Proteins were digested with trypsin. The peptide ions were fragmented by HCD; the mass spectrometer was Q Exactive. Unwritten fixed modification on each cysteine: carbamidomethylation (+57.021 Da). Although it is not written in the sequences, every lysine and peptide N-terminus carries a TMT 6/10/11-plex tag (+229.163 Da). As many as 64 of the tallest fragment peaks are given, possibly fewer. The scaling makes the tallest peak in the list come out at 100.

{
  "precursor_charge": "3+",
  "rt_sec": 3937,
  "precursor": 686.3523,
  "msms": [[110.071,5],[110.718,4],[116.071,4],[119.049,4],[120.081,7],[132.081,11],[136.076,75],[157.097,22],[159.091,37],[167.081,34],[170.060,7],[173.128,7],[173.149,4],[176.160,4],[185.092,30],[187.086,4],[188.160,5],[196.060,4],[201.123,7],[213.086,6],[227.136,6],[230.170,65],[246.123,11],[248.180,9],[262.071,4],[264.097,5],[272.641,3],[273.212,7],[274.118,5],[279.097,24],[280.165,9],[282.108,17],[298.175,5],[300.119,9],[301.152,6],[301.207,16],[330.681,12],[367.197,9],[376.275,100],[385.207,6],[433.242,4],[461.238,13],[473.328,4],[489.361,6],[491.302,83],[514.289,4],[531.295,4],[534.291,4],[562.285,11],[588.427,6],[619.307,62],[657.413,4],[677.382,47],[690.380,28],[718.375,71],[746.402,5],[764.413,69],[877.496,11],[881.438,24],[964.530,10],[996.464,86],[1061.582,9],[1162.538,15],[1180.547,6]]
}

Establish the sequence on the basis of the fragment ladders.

The precursor ion (m/z 686.3523, charge 3+) has a neutral mass of 2056.035 Da.

From a start of water plus a proton (19.018), the y ions read from the C-terminal end:
y1 376.275: +357.257 = K(+229.16)
y2 491.302: +115.027 = D
y3 677.382: +186.080 = W
y4 764.413: +87.031 = S
y5 877.496: +113.083 = L/I
y6 964.530: +87.034 = S
y7 1061.582: +97.052 = P
Last y ion to MH+: 995.46 = unidentified residues

Stepping through the b ions from the N-terminus, beginning from a proton (1.007):
b1 301.207: +300.200 = A with the terminal +229.16
b2 461.238: +160.031 = C(+57.02)
b3 562.285: +101.047 = T
b4 619.307: +57.022 = G
b5 718.375: +99.068 = V
b6 881.438: +163.063 = Y
b7 996.464: +115.026 = D
b9 1180.547: +184.083 = possibly P + S

The matched peptide reads ACTGVYDPSLSWDK and has a calculated mass of 2056.034 Da. Telling L from I takes more than these masses.

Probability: 0.99
Peak annotations: imm Y at 136.08; internal GV at 157.10; imm W at 159.09; internal PS-H2O at 167.08; internal SL-CO at 173.13; internal PS at 185.09; internal SL at 201.12; internal DP at 213.09; tag ion at 230.17; internal SW-CO at 246.12; a1 at 273.21; internal SW at 274.12; internal YD at 279.10; internal PSL-H2O at 280.17; internal DPS-H2O at 282.11; internal PSL at 298.18; internal DPS at 300.12; b1 at 301.21; y3-NH3++ at 330.68; y1 at 376.28; internal PSLS at 385.21; a2 at 433.24; b2 at 461.24; y2 at 491.30; y7++ at 531.30; a3 at 534.29; b3 at 562.29; b4 at 619.31; y3 at 677.38; a5 at 690.38; b5 at 718.38; y4-H2O at 746.40; y4 at 764.41; y5 at 877.50; b6 at 881.44; y6 at 964.53; b7 at 996.46; y7 at 1061.58; b9-H2O at 1162.54; b9 at 1180.55